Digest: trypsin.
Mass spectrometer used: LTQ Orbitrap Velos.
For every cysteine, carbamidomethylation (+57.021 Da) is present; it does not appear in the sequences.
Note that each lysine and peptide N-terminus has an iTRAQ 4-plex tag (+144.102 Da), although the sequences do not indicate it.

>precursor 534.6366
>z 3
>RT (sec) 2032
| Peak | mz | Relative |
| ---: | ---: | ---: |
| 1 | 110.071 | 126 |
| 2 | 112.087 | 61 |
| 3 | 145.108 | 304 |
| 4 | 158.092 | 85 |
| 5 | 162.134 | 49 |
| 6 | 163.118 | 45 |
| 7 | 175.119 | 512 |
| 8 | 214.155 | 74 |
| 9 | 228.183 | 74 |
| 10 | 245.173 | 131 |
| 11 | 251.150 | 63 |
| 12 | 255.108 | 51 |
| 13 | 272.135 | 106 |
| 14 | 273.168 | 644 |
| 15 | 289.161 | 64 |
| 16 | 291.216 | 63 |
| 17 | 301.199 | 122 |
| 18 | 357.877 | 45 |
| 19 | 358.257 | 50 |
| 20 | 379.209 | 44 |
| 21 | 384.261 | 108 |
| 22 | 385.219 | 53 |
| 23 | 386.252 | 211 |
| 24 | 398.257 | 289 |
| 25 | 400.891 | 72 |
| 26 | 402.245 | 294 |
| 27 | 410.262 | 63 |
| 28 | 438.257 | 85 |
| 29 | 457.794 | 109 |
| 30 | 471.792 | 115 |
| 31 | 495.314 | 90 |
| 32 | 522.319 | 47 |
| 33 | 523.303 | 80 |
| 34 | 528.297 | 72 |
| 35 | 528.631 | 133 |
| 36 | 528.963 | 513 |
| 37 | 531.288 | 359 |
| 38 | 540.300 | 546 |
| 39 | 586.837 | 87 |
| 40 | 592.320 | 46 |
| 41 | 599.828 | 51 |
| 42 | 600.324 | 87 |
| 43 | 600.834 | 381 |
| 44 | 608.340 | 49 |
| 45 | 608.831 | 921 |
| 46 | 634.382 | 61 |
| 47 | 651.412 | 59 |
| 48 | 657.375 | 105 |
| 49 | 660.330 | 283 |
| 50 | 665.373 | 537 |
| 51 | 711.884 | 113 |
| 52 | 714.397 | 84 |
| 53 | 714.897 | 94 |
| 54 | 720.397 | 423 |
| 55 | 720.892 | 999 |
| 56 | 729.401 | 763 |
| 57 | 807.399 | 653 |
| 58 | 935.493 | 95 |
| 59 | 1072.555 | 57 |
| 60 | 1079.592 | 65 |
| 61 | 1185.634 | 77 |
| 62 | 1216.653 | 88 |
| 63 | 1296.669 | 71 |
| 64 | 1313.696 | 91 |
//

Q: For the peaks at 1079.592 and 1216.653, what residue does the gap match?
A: The gap comes to 137.061. The residue that fits is histidine (H), residue mass 137.059.

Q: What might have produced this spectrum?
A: QIHKFEELNR [confident, 99%]

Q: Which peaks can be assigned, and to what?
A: 175.119: y1, 289.161: y2, 402.245: y3, 531.288: y4, 660.330: y5, 807.399: y6, 1079.592: y7, 540.300: y7^2, 1216.653: y8, 608.831: y8^2, 665.373: y9^2, 273.168: b1, 386.252: b2, 398.257: b4^2, 471.792: b5^2, 600.834: b7^2, 657.375: b8^2, 714.397: b9^2, 158.092: y1-NH3, 272.135: y2-NH3, 385.219: y3-NH3, 599.828: y8-H2O^2, 592.320: b7-NH3^2, 245.173: a1, 358.257: a2, 495.314: a3, 528.631: parent-H2O^3, 528.963: parent-NH3^3, 251.150: IH internal, 410.262: HK internal, 110.071: immonium H, 112.087: immonium R-NH3, 145.108: intact tag, 714.897: b9^2+i

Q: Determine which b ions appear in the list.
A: b1, b2, b4, b5, b7, b8 and b9.

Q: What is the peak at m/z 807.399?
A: Peak at m/z 807.399, assigned y6: the last 6 residues (FEELNR), charge 1+.